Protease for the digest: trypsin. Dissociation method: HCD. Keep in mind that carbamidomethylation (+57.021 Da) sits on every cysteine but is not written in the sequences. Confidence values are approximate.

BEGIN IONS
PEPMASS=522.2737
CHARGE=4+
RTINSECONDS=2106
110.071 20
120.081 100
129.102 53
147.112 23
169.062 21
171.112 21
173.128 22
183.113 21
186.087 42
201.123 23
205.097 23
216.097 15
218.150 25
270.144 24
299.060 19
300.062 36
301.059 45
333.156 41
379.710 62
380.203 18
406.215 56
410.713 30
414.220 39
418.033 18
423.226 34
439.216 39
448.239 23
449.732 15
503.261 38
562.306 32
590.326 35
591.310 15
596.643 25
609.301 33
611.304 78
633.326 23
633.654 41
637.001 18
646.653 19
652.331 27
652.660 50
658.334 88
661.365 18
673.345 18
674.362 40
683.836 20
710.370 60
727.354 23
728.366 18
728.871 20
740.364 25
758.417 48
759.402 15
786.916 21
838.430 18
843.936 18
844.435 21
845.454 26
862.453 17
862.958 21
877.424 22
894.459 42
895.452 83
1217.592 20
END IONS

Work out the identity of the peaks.
147.112 is y1 +K; 740.364 is y6; 877.424 is y7 +H; 439.216 is y7²⁺; 503.261 is y8²⁺ +K; 1217.592 is y10 +PD; 609.301 is y10²⁺; 673.345 is y11²⁺ +K; 786.916 is y13²⁺ +VQ; 843.936 is y14²⁺ +N; 894.459 is y15²⁺ +T; 596.643 is y15³⁺; 658.334 is y17³⁺ +GQ; 171.112 is b2 +IG; 129.102 is y1-H2O; 728.366 is y12-H2O²⁺; 728.871 is y12-NH3²⁺; 862.453 is y15-CH4SO²⁺; 110.071 is immonium H; 120.081 is immonium F; 844.435 is y14²⁺+i; 862.958 is y15-CH4SO²⁺+i

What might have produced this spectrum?
#1 IGQTNVQKPDKHEGFM[Oxidation]LK: confident, 99%